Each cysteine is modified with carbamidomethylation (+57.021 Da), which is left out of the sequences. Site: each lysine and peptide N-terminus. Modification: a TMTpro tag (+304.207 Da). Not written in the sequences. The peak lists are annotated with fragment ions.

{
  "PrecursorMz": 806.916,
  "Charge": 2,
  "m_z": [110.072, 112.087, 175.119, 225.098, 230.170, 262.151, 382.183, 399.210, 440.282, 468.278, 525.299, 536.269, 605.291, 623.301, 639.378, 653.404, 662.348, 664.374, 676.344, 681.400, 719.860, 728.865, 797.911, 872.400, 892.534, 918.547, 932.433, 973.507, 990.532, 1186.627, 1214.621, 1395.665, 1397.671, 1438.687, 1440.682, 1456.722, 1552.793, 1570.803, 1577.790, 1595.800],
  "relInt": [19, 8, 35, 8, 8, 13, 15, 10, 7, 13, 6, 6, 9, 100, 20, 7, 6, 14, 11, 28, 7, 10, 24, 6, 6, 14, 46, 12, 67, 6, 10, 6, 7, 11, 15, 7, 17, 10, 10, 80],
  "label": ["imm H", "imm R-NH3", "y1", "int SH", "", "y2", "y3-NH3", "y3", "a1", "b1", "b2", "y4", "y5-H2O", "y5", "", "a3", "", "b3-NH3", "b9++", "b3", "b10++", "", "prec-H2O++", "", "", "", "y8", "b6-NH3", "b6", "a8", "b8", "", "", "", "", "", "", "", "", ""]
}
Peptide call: YGRPPDSHHSR
Match confidence: 99%
Other contenders: none found
PTMs: only the fixed ones; Formula: C63[13C]7H106N22[15N]2O20; Share of listed intensity explained: 67%; Cleavages seen: 8 of 10; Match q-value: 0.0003; Organism: Homo sapiens; Residues whose order the peaks leave open: P4-D6

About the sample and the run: Sample origin: Homo sapiens. The sample: strain: HepaRG. The sample was digested using trypsin.